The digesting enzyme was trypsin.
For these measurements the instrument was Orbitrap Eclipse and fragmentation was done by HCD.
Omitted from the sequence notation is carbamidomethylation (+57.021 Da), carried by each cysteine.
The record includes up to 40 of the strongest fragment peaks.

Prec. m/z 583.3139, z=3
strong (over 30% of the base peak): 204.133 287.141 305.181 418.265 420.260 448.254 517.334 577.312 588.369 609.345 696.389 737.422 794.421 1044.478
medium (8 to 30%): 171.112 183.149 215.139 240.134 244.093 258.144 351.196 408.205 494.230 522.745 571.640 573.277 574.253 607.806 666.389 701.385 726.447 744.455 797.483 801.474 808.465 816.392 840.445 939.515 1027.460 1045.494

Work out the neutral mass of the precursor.
Neutral mass = 3 × (m/z − 1.00728) = 1746.920 Da.

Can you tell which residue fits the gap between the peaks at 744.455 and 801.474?
A difference of 57.019 is observed; it matches glycine (G), residue mass 57.021.

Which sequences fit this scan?
QDLPHIENGGVAVLTGK, firm, 99%

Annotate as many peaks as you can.
588.369: y6+
1044.478: b10-NH3+
305.181: y3+
418.265: y4+
577.312: p-H2O+++
204.133: y2+
287.141: b5-H2O++
517.334: y5+
696.389: y14++
171.112: int. VA
494.230: b9-NH3++
816.392: b7-NH3+
574.253: b5-NH3+
573.277: b5-H2O+
215.139: int. LT
744.455: y8+
522.745: b10-NH3++
801.474: y9+
244.093: b2+
408.205: b7-H2O++
726.447: y8-H2O+

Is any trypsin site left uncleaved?
None present.

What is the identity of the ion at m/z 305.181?
Assignment for m/z 305.181: y3+, i.e. the last 3 residues (TGK), charge 1+.

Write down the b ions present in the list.
b2.